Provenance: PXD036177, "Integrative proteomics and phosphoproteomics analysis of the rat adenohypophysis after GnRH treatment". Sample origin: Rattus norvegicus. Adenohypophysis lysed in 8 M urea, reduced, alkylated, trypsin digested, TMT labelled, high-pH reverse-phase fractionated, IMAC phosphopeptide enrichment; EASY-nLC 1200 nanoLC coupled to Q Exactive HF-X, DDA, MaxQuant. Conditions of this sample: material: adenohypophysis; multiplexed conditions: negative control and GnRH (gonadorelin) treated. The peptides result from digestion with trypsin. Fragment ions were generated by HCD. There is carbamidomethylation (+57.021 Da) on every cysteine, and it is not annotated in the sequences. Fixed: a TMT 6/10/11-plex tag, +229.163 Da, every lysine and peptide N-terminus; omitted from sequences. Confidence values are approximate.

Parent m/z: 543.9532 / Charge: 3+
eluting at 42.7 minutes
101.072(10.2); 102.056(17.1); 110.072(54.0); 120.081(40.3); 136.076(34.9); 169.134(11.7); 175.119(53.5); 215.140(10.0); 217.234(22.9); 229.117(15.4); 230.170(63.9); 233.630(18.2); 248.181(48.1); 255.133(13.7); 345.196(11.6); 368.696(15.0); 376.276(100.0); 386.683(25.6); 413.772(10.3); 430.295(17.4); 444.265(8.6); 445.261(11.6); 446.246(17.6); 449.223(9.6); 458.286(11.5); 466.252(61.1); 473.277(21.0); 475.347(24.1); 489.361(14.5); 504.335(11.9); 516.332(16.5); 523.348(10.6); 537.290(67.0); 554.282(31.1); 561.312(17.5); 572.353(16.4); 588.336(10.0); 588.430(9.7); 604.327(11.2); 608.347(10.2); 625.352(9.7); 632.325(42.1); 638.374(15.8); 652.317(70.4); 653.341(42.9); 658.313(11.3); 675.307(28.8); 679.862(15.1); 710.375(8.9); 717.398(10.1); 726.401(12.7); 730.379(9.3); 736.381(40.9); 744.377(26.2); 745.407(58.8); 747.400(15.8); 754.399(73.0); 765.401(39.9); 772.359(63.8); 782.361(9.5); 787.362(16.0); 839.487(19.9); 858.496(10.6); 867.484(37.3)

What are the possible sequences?
ESWLLPGEEANR
Reliability: very strong

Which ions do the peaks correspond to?
230.170: intact tag; 772.359: y7; 745.407: b4; 175.119: y1; 632.325: b3; 675.307: y6; 386.683: y7^2; 446.246: b2; 102.056: imm. E; 604.327: a3; 858.496: b5

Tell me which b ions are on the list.
b2, b3, b4 and b5.